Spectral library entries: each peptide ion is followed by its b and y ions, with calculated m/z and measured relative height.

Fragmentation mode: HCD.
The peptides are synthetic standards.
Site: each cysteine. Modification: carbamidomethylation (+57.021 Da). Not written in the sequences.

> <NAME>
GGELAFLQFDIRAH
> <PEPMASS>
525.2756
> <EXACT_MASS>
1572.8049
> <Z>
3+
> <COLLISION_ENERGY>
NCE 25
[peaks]
115.050:22.4 <b2>
156.077:8.0 <y1>
227.114:2.6 <y2>
244.093:58.2 <b3>
248.653:5.0 <y4++>
306.167:0.9 <y5++>
357.177:17.1 <b4>
379.701:4.9 <y6++>
383.215:6.3 <y3>
428.214:12.5 <b5>
443.730:17.5 <y7++>
496.299:7.6 <y4>
500.272:39.6 <y8++>
573.806:69.1 <y9++>
575.282:2.7 <b6>
609.325:100.0 <y10++>
611.326:7.4 <y5>
665.867:41.6 <y11++>
688.366:0.9 <b7>
730.388:5.3 <y12++>
758.394:12.3 <y6>
758.899:0.2 <y13++>
816.425:0.2 <b8>
886.453:7.1 <y7>
999.537:2.0 <y8>
1146.605:0.4 <y9>
$$$$

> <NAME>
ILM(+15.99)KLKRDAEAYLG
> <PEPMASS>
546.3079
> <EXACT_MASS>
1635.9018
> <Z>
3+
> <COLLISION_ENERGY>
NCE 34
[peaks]
189.123:45.1 <y2>
227.175:26.4 <b2>
374.211:11.3 <b3>
502.306:2.6 <b4>
507.810:2.6 <b8++>
543.329:3.3 <b9++>
607.850:16.7 <b10++>
615.390:3.6 <b5>
643.368:100.0 <b11++>
724.900:89.3 <b12++>
762.416:1.0 <y13++>
781.442:2.8 <b13++>
1285.730:3.9 <b11>
$$$$

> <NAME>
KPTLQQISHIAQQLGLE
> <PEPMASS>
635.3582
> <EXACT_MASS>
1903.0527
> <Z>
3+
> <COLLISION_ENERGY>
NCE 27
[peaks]
148.060:55.9 <y1>
261.145:33.4 <y2>
318.166:4.1 <y3>
431.250:2.8 <y4>
517.293:1.3 <b9++>
548.293:1.1 <y10++>
573.835:2.3 <b10++>
609.354:3.5 <b11++>
673.383:15.1 <b12++>
737.412:42.6 <b13++>
758.404:12.1 <y7>
793.954:21.9 <b14++>
809.488:1.6 <b7>
822.465:100.0 <b15++>
879.007:18.0 <b16++>
888.486:1.3 <y16++>
1217.700:1.4 <b11>
$$$$

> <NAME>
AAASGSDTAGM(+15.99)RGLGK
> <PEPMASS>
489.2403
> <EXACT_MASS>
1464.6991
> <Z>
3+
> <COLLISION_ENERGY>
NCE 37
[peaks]
143.081:100.0 <b2>
147.113:27.2 <y1>
204.134:37.5 <y2>
214.119:14.4 <b3>
403.221:15.1 <y8++>
453.745:18.3 <y9++>
511.258:14.0 <y10++>
530.341:7.5 <y5>
554.774:14.3 <y11++>
583.285:28.4 <y12++>
626.801:35.7 <y13++>
662.320:17.6 <y14++>
734.398:29.2 <y7>
805.435:19.6 <y8>
906.483:16.8 <y9>
$$$$

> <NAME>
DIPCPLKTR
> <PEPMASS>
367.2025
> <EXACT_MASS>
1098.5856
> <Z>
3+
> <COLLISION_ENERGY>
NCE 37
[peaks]
175.119:25.3 <y1>
229.118:2.5 <b2>
259.176:0.6 <y4++>
276.167:11.9 <y2>
307.703:9.4 <y5++>
387.718:4.8 <y6++>
404.262:17.7 <y3>
436.245:0.7 <y7++>
517.346:16.0 <y4>
614.398:100.0 <y5>
774.429:16.1 <y6>
$$$$

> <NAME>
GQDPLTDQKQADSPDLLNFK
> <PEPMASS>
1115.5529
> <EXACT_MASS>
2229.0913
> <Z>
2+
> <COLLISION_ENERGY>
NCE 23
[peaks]
294.181:1.8 <y2>
408.224:8.0 <y3>
521.308:2.2 <y4>
612.299:2.3 <b6>
634.392:15.7 <y5>
727.326:12.0 <b7>
846.472:7.8 <y7>
855.384:6.0 <b8>
855.402:6.0 <b16++>
860.431:1.9 <y15++>
933.504:30.8 <y8>
965.499:100.0 <y17++>
968.966:3.3 <b18++>
1023.013:7.6 <y18++>
1042.500:7.8 <b19++>
1048.531:3.1 <y9>
1111.538:3.3 <b10>
1119.568:6.6 <y10>
1182.575:2.1 <b11>
1247.627:7.3 <y11>
1297.602:24.6 <b12>
1384.634:3.2 <b13>
1503.780:6.6 <y13>
1596.714:3.4 <b15>
$$$$

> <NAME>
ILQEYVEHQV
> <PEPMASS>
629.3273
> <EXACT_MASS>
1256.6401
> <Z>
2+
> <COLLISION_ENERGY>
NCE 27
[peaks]
118.086:2.1 <y1>
227.175:55.7 <b2>
246.145:6.2 <y2>
355.234:29.1 <b3>
383.204:32.1 <y3>
387.693:8.3 <y6++>
484.277:18.3 <b4>
512.246:44.6 <y4>
516.243:42.2 <y8++>
570.788:7.7 <b9++>
572.785:17.9 <y9++>
611.315:45.9 <y5>
647.340:5.7 <b5>
774.378:65.7 <y6>
903.421:95.8 <y7>
1012.510:5.6 <b8>
1031.479:100.0 <y8>
1144.563:27.4 <y9>
$$$$